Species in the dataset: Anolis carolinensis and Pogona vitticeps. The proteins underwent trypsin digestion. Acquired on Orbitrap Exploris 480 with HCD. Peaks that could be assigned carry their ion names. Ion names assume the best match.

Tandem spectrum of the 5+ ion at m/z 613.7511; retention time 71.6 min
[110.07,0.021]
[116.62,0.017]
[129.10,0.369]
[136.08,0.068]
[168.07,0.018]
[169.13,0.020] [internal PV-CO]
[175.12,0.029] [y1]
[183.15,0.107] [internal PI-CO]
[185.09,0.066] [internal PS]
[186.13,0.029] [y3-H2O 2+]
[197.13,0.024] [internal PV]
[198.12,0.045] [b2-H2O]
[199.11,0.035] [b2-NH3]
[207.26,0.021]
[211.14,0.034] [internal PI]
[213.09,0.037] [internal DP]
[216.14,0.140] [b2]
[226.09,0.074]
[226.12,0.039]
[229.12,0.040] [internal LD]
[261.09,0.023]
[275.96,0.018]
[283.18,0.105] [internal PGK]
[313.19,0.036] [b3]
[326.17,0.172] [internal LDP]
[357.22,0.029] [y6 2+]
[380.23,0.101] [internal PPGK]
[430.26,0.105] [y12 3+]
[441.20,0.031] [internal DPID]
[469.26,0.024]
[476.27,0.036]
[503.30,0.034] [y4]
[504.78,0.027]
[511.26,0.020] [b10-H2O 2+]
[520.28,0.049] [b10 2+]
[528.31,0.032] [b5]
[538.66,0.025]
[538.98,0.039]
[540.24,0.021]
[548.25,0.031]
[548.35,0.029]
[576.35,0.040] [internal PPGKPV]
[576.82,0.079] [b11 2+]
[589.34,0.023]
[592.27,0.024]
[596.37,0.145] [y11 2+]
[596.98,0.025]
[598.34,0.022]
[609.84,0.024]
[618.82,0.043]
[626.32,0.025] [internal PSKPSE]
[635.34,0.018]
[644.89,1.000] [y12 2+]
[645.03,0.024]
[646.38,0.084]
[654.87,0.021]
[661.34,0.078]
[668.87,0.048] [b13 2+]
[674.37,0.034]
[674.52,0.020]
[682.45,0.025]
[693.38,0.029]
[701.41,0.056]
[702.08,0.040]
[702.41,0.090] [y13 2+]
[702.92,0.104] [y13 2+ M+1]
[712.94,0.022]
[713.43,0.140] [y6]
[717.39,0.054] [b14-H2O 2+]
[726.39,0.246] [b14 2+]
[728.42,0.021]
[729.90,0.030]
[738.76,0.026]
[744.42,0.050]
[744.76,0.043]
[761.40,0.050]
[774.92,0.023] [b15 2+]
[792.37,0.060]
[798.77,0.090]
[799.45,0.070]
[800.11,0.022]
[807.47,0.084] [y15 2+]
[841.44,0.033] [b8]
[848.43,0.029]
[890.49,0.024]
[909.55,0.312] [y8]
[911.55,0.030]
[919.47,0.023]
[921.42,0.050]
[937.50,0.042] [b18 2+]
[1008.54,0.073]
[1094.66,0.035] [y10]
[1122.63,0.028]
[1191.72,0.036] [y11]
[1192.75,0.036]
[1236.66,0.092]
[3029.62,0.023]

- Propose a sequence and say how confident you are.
  SKPSKPSEPTLALDPIDPPGKPVPLNITR, 99%
Probable co-eluting peptide: RFDEIMEASDGIMVAR, charge 3, m/z 613.97; its peaks: y4 476.27, b4 548.25, b5 661.34, y7 761.40, b6 792.37, y8 848.43, y9 919.47, b7 921.42